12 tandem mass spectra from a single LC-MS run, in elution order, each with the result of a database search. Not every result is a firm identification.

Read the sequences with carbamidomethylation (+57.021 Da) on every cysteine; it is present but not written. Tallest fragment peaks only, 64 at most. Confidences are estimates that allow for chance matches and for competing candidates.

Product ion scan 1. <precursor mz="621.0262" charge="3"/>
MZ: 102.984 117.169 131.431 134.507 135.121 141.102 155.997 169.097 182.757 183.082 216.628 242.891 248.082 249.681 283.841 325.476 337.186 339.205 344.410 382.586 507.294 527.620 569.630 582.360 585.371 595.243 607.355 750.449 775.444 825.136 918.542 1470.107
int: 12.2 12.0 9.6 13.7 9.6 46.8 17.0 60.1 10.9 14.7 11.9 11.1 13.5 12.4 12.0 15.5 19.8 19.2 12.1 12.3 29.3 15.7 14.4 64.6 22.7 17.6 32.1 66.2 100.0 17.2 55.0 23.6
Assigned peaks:
internal-APAP	337.186
internal-PAK(+42.01)	339.205
internal-PAPAK(+42.01)	507.294
y(5)	582.360
b(7)	607.355
y(7)	750.449
b(9)	775.444
y(9)	918.542
Proposed peptide: KPAAAPAPAPAPAPAPAK(+42.01)PK
Confidence: low
Competing matches: KPAAAPAPAPAPAPAPAKPK(+42.01) (low)
Protein match: Myosin light chain 1/3, skeletal muscle isoform (Myl1, P05977)
Residues: 9-28
Neutral mass: 1860.057 Da

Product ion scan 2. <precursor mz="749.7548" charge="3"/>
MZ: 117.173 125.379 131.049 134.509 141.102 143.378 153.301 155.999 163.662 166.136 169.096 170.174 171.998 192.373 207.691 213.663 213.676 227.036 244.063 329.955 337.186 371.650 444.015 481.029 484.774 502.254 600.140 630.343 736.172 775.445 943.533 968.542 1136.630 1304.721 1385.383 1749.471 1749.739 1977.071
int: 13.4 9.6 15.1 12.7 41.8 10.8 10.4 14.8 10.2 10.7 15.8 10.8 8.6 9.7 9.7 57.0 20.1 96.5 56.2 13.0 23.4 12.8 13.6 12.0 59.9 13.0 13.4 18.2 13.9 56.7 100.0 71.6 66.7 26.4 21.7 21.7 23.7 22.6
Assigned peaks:
internal-APAP	337.186
y(8)^2	484.774
y(5)	630.343
b(9)	775.445
b(11)	943.533
y(8)	968.542
y(10)	1136.630
y(12)	1304.721
Proposed peptide: KPAAAPAPAPAPAPAPAK(+42.01)PKEEK
Confidence: low
Neutral mass: 2246.243 Da

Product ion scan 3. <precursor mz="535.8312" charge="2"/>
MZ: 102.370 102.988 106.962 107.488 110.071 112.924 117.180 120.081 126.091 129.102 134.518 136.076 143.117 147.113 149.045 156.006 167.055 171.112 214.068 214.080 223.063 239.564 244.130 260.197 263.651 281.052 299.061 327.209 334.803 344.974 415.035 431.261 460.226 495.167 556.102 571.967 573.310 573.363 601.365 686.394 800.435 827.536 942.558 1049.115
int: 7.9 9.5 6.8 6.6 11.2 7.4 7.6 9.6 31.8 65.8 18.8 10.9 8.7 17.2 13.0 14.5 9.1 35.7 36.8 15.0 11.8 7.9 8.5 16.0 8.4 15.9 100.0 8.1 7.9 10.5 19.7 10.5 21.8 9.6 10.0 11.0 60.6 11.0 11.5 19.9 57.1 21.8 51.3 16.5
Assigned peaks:
Imm-K(ac)-NH3	126.091
y(1)-H2O	129.102
Imm-K(ac)	143.117
y(1)	147.113
b(2)	244.130
y(4)	431.261
y(5)	601.365
y(7)	827.536
y(8)	942.558
Proposed peptide: KDLLK(+42.01)ANVK
Confidence: high
Monoisotopic mass: 1069.6495 Da
Cleavages seen: 5 of 8
Protein match: Malate dehydrogenase, cytoplasmic (Mdh1, P14152)
Residues: 99-107
Neutral mass: 1069.648 Da

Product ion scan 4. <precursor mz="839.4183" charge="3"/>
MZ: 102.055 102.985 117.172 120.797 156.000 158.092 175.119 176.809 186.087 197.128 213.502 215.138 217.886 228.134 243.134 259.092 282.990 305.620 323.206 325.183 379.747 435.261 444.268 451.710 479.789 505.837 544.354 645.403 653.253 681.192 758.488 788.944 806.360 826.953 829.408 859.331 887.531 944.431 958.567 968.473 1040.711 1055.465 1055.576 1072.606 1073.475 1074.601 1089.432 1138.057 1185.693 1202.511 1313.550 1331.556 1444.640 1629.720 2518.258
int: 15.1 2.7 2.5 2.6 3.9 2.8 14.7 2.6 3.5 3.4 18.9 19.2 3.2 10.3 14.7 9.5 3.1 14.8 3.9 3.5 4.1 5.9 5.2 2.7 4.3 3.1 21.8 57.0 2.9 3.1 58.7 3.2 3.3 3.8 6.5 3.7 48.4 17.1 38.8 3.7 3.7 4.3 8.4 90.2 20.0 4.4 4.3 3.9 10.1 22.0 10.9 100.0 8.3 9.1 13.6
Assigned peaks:
a(1)	102.055
y(1)-NH3	158.092
y(1)	175.119
internal-NA	186.087
a(2)	215.138
internal-IN	228.134
b(2)	243.134
internal-EE	259.092
y(5)^2	323.206
y(6)^2	379.747
y(7)-H2O^2	435.261
y(7)^2	444.268
y(8)^2	479.789
y(4)	544.354
y(5)	645.403
y(6)	758.488
b(14)-H2O^2	806.360
b(7)	829.408
y(7)	887.531
b(8)	944.431
y(8)	958.567
b(9)-H2O	1055.465
y(9)-NH3	1055.576
y(9)	1072.606
b(9)	1073.475
y(10)	1185.693
b(10)	1202.511
b(11)-H2O	1313.550
b(11)	1331.556
b(12)	1444.640
b(14)	1629.720
Proposed peptide: ELTERAEDEEEINAELTAK(+42.01)KR
Confidence: moderate
Competing matches: ELTERAEDEEEINAELTAKK(+42.01)R (very low)
Protein match: Myosin-4 (Myh4, Q5SX39)
Residues: 925-945
Neutral mass: 2515.233 Da

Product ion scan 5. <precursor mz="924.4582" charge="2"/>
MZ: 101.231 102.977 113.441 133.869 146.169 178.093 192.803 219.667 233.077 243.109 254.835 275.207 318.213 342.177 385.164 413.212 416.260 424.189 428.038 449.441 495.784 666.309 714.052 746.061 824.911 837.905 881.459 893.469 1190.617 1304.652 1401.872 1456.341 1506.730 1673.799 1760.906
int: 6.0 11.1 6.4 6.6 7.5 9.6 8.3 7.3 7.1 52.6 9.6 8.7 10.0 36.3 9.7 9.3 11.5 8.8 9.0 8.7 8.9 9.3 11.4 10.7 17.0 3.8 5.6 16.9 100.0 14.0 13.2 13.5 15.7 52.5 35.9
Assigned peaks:
b(2)	243.109
b(3)	342.177
b(4)	413.212
y(3)	416.260
y(10)	1190.617
y(11)	1304.652
y(13)	1506.730
b(15)	1673.799
Proposed peptide: NQVAMNPTNTVFDAK(+42.01)R
Confidence: high
Monoisotopic mass: 1846.8996 Da
Cleavages seen: 7 of 15
Protein match: Heat shock cognate 71 kDa protein (Hspa8, P63017)
Residues: 57-72
Neutral mass: 1846.902 Da

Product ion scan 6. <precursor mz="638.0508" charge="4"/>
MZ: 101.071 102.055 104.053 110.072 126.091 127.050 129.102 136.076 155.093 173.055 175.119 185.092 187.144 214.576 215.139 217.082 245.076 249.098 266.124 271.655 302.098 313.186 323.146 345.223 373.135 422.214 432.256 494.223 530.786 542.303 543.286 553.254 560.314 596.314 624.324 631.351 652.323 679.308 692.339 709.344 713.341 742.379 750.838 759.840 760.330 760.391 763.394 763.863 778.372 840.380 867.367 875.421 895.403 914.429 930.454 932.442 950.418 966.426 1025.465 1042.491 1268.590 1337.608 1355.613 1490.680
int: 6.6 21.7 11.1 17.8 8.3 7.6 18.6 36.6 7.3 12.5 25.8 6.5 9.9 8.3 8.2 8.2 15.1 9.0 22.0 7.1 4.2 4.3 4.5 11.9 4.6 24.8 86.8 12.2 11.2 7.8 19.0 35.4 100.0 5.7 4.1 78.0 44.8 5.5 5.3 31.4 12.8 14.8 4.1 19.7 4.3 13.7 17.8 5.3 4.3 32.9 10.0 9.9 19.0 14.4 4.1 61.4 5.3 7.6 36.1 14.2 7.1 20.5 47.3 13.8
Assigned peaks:
Imm-Q	101.071
Imm-E	102.055
Imm-M	104.053
Imm-H	110.072
Imm-K(ac)-NH3	126.091
Imm-Y	136.076
internal-GD	173.055
y(1)	175.119
internal-DE-CO	217.082
internal-DE	245.076
b(2)-NH3	249.098
b(2)	266.124
y(4)-H2O^2	271.655
internal-GDE	302.098
b(3)	323.146
y(2)	345.223
internal-GDEA	373.135
b(4)	422.214
y(3)	432.256
internal-KDSY	494.223
y(4)-H2O	542.303
y(4)-NH3	543.286
b(5)	553.254
y(4)	560.314
a(6)	624.324
y(5)	631.351
b(6)	652.323
b(7)	709.344
y(6)-H2O	742.379
b(14)-H2O^2	750.838
b(14)^2	759.840
y(6)	760.391
b(8)	840.380
y(7)	875.421
b(17)^2	895.403
y(8)-H2O	914.429
y(8)	932.442
b(10)	1025.465
b(12)	1268.590
b(13)-H2O	1337.608
b(13)	1355.613
Proposed peptide: HQGVMVGMGQKDSYVGDEAQSK(+42.01)R
Confidence: very high
Monoisotopic mass: 2548.1799 Da
Cleavages seen: 19 of 22
Neutral mass: 2548.174 Da

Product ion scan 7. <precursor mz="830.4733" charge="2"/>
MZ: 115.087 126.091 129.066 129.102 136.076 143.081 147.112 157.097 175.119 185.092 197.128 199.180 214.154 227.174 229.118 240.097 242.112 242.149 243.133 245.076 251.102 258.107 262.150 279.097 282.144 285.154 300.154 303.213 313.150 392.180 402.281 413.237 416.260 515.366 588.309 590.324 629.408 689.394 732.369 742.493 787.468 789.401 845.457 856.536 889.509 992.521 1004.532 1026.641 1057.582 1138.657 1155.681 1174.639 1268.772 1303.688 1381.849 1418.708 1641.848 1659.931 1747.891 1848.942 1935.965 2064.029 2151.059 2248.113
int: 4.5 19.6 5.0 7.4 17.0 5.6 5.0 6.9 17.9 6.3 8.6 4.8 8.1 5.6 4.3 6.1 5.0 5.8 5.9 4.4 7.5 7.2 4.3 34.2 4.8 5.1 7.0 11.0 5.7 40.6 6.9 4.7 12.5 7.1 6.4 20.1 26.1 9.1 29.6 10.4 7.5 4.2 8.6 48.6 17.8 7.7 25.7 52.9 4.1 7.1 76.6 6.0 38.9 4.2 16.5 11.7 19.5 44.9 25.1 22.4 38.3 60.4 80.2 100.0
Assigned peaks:
Imm-K(ac)-NH3	126.091
y(1)-H2O	129.102
Imm-Y	136.076
y(1)	147.112
a(2)	251.102
b(2)	279.097
y(2)	303.213
b(3)	392.180
y(3)	402.281
internal-LEK(+42.01)	413.237
y(4)	515.366
y(5)	629.408
y(6)	742.493
y(7)	856.536
y(8)	1026.641
y(9)-NH3	1138.657
y(9)	1155.681
y(10)	1268.772
y(11)	1381.849
p	1659.931
Proposed peptide: YDLLEK(+42.01)NINIVRK
Confidence: very high
Monoisotopic mass: 1658.9356 Da
Cleavages seen: 11 of 12
Protein match: Aconitate hydratase, mitochondrial (Aco2, Q99KI0)
Residues: 45-57
Neutral mass: 1658.932 Da

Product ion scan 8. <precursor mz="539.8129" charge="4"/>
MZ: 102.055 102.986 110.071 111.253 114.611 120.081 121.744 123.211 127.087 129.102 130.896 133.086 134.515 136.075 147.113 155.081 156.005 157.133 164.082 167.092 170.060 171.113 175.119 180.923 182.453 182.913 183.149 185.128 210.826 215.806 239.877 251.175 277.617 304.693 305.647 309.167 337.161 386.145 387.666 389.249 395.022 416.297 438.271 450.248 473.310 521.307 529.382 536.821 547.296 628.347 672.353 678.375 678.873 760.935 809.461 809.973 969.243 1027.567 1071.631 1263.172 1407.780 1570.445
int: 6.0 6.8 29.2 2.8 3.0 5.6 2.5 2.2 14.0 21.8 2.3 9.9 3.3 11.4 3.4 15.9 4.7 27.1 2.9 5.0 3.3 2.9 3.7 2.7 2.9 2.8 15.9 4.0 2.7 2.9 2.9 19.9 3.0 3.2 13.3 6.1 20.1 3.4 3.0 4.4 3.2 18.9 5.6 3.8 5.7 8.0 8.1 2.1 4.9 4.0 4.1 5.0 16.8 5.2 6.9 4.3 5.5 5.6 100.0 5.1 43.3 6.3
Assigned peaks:
Imm-H	110.071
a(2)	127.087
y(1)-H2O	129.102
y(1)	147.113
b(2)	155.081
internal-IA-CO	157.133
internal-IA	185.128
internal-AAGH	337.161
y(3)	416.297
b(4)	438.271
b(5)-H2O	521.307
y(4)	529.382
internal-PIAAGH	547.296
y(14)^2	760.935
y(15)^2	809.461
y(9)	1071.631
y(13)	1407.780
Proposed peptide: GPLK(+42.01)TPIAAGHPSMNLLLRK
Confidence: high
Monoisotopic mass: 2155.2300 Da
Cleavages seen: 9 of 19
Protein match: Isocitrate dehydrogenase [NAD] subunit alpha, mitochondrial (Idh3a, Q9D6R2)
Residues: 97-116
Neutral mass: 2155.222 Da

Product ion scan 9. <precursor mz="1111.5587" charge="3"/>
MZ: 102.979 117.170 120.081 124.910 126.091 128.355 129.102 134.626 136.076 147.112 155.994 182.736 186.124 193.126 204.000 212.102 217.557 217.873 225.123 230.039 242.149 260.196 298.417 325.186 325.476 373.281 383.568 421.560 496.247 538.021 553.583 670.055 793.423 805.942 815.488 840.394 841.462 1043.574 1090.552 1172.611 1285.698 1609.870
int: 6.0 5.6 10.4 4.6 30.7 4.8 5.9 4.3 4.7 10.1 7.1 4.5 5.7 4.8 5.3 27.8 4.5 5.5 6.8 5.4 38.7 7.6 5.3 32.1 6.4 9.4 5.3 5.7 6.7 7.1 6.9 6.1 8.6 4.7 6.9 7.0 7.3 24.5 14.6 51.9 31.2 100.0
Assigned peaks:
Imm-F	120.081
Imm-K(ac)-NH3	126.091
y(1)-H2O	129.102
Imm-Y	136.076
y(1)	147.112
internal-GK	186.124
internal-PN	212.102
b(2)-NH3	225.123
b(2)	242.149
y(2)	260.196
internal-PNI	325.186
y(3)	373.281
b(9)^2	496.247
y(7)	815.488
y(9)	1043.574
b(10)	1090.552
y(10)	1172.611
y(11)	1285.698
y(14)	1609.870
Proposed peptide: AK(+42.01)YGKDATNVGDEGGFAPNILENNEALELLK
Confidence: high
Monoisotopic mass: 3331.6572 Da
Cleavages seen: 11 of 30
Protein match: Beta-enolase (Eno3, P21550)
Residues: 198-228
Neutral mass: 3331.654 Da

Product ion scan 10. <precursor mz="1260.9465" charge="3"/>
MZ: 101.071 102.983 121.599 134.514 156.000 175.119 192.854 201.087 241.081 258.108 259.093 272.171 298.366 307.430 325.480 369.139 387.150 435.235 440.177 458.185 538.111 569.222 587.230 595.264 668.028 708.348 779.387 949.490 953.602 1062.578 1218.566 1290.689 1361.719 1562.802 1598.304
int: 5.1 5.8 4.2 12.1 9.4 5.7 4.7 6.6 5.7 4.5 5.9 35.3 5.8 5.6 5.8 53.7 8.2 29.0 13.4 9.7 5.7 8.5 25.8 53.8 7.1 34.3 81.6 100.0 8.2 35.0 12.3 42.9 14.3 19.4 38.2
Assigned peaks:
Imm-Q	101.071
y(1)	175.119
internal-AE	201.087
b(2)-H2O	241.081
internal-EQ	258.108
b(2)	259.093
y(2)	272.171
b(3)-H2O	369.139
b(3)	387.150
y(3)	435.235
b(4)-H2O	440.177
b(4)	458.185
b(5)-H2O	569.222
b(5)	587.230
y(4)	595.264
y(5)	708.348
y(6)	779.387
y(7)	949.490
y(8)	1062.578
y(10)	1290.689
y(11)	1361.719
y(13)	1562.802
Proposed peptide: EEQAEPDGTEVADKAAYLTSLNSADLLK(+42.01)ALCYPR
Confidence: high
Monoisotopic mass: 3779.8200 Da
Cleavages seen: 15 of 33
Protein match: Myosin-4 (Myh4, Q5SX39)
Residues: 373-406
Neutral mass: 3779.818 Da

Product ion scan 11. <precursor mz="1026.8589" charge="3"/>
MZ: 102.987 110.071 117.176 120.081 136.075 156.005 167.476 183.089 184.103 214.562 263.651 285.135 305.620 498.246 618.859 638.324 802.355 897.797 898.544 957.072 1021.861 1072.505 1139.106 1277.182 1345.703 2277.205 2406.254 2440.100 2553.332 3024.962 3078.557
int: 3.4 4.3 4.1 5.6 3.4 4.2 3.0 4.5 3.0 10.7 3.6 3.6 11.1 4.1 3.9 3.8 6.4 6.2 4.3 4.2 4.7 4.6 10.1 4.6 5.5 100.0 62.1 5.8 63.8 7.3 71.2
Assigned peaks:
Imm-H	110.071
Imm-F	120.081
Imm-Y	136.075
internal-HF	285.135
y(10)-NH3^2	618.859
b(7)	802.355
y(7)	898.544
y(18)^2	1139.106
y(20)^2	1277.182
y(21)^2	1345.703
y(18)	2277.205
y(19)	2406.254
y(20)	2553.332
p	3078.557
Proposed peptide: VAMSHFEPSEYIRYDLLEK(+42.01)NINIVR
Confidence: low
Neutral mass: 3077.555 Da

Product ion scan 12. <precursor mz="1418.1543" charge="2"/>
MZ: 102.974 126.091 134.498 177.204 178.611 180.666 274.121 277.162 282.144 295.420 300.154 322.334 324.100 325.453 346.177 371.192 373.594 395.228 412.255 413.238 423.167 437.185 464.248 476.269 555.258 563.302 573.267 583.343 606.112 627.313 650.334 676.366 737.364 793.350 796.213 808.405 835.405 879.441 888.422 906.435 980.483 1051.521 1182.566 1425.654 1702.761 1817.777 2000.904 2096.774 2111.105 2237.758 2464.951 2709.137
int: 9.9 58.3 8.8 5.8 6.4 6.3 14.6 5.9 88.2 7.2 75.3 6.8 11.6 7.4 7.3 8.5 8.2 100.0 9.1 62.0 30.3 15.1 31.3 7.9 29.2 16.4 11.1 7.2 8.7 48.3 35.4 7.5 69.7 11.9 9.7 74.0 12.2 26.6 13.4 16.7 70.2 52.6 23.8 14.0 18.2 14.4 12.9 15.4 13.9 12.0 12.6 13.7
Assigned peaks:
Imm-K(ac)-NH3	126.091
internal-LC	274.121
b(2)-H2O	282.144
b(2)	300.154
internal-CY	324.100
b(3)-H2O	395.228
b(3)	413.238
internal-CYV	423.167
internal-LCY	437.185
y(4)	476.269
b(4)-H2O	555.258
y(5)	563.302
b(4)	573.267
y(6)	650.334
y(7)	737.364
y(8)	808.405
b(6)	835.405
y(9)	879.441
b(7)-H2O	888.422
b(7)	906.435
y(10)	980.483
y(11)	1051.521
y(12)	1182.566
y(14)	1425.654
y(19)	2000.904
Proposed peptide: EK(+42.01)LCYVALDFENEMATAASSSSLEK
Confidence: very high
Monoisotopic mass: 2834.2990 Da
Cleavages seen: 15 of 24
Neutral mass: 2834.294 Da

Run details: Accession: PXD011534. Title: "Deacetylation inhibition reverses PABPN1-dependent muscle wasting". organism=Mus musculus. Recorded for this sample: genotype: PABPN1 knockdown (shRNA); extract: acetyl-lysine peptide enrichment. Protease for the digest: trypsin. The mass spectrometer was Q Exactive.